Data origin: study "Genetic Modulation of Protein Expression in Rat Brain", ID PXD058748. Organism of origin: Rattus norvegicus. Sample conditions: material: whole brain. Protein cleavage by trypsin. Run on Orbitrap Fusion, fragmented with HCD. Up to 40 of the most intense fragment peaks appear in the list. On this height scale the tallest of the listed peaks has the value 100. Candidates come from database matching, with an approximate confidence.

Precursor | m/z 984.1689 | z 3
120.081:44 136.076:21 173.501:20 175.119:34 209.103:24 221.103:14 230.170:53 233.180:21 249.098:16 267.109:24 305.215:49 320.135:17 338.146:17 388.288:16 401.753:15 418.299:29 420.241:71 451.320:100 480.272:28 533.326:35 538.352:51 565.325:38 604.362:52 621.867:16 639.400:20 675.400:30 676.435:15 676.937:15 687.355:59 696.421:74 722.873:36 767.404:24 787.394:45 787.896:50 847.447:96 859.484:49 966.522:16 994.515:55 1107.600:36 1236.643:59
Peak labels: 451.320 -> y1 +K(tmtpro); 538.352 -> y2 +S; 639.400 -> y3 +T; 696.421 -> y4 +G; 859.484 -> y5 +Y; 420.241 -> b1 +(tmtpro)-D; 533.326 -> b2 +I; 604.362 -> b3 +A; 675.400 -> b4 +A; 847.447 -> b6 +GD; 994.515 -> b7 +F; 1107.600 -> b8 +I; 1236.643 -> b9 +E; 687.355 -> b10²⁺ +H; 722.873 -> b11²⁺ +A; 787.394 -> b12²⁺ +E; 966.522 -> a7; 209.103 -> internal HA; 249.098 -> internal EH-H2O; 267.109 -> internal EH; 320.135 -> internal EHA-H2O; 338.146 -> internal EHA; 120.081 -> imm F; 136.076 -> imm Y; 305.215 -> tag ion; 787.896 -> b12²⁺ iso1
Ranked matches:
  (tmtpro)-DIAAGDFIEHAEFSGNLYGTSK(tmtpro)	confident
Chemical formula: C120[13C]14H202N28[15N]4O42; Monoisotopic mass: 2949.5005 Da; Precursor error: -5.3 ppm; Matched intensity: 77%; Bond coverage: 16 of 21; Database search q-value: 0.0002; Source protein: Guanylate kinase (Guk1, A6HEY0); Position in protein: 85-106; Precursor neutral mass: 2949.485 Da